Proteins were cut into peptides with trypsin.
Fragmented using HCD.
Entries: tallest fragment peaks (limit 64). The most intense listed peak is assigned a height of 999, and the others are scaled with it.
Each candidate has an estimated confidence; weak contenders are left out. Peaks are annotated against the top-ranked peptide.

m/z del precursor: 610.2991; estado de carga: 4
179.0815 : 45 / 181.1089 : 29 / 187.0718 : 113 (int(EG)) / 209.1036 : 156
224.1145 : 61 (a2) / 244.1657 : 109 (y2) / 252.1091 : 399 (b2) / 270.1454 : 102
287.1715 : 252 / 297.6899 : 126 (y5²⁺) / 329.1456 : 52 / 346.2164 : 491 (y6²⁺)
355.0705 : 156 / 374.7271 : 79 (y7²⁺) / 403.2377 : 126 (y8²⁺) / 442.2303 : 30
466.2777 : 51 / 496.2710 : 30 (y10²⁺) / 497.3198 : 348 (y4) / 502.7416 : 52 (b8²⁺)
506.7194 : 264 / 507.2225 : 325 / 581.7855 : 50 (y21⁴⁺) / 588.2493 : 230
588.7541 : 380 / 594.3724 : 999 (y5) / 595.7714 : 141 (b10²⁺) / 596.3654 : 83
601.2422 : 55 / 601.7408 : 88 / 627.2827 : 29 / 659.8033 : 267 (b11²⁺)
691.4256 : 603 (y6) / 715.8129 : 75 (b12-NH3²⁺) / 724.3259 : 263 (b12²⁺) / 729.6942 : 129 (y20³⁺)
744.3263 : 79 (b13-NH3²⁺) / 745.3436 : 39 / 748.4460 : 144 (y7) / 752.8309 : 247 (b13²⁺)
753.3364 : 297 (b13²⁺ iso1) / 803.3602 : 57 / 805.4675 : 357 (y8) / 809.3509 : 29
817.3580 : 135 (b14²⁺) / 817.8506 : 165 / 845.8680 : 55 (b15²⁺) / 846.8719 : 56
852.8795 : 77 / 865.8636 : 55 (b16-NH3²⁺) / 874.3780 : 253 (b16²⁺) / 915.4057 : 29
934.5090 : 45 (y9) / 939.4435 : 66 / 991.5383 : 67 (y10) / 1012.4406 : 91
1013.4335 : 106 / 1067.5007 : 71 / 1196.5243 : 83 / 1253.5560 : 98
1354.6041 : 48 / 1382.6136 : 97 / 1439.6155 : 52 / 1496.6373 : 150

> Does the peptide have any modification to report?
Yes, specifically carbamylation on the N-terminus and carbamidomethylation on C4.

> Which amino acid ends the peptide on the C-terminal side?
K, lysine.

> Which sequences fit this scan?
(+43.01)-AHPC(+57.02)LRPEGEQEGEGGPPPRPK, secure